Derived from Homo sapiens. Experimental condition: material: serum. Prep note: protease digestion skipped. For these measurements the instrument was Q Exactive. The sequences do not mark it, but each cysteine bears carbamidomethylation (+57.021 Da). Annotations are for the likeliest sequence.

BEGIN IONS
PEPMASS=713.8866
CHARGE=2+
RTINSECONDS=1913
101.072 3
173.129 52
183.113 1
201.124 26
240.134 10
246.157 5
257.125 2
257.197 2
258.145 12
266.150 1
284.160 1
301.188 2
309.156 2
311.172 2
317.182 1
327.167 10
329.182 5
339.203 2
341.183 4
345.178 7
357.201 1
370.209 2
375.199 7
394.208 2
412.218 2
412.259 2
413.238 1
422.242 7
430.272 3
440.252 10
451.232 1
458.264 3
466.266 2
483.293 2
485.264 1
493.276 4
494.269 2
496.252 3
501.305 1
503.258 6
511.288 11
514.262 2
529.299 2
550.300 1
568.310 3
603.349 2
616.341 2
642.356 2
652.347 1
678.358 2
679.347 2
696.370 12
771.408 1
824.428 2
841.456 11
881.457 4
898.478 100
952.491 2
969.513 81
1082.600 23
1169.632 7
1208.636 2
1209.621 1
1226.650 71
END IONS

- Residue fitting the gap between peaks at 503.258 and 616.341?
  The gap equals 113.083 and corresponds to leucine or isoleucine (L/I), which has a residue mass of 113.084.

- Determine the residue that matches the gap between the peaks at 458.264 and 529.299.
  A difference of 71.035 is observed; it matches alanine (A), residue mass 71.037.

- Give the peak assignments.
  101.072 (Q immonium), 173.129 (a2), 183.113 (b2-H2O), 201.124 (b2), 240.134 (b3-H2O), 246.157 (y2), 257.125 (internal AGQ), 258.145 (b3), 317.182 (a4), 327.167 (b4-H2O), 329.182 (internal GSLA), 339.203 (internal QPL), 345.178 (b4), 370.209 (internal LAGQ), 375.199 (y3), 440.252 (b5-H2O), 458.264 (b5), 485.264 (y9++), 501.305 (a6), 503.258 (y4), 511.288 (b6-H2O), 529.299 (b6), 568.310 (b7-H2O), 616.341 (y5), 696.370 (b8-H2O), 824.428 (y7-NH3), 841.456 (y7), 881.457 (y8-NH3), 898.478 (y8), 952.491 (y9-NH3), 969.513 (y9), 1082.600 (y10), 1169.632 (y11), 1208.636 (y12-H2O), 1209.621 (y12-NH3), 1226.650 (y12)

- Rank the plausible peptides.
  TVGSLAGQPLQERA
Match probability: 99%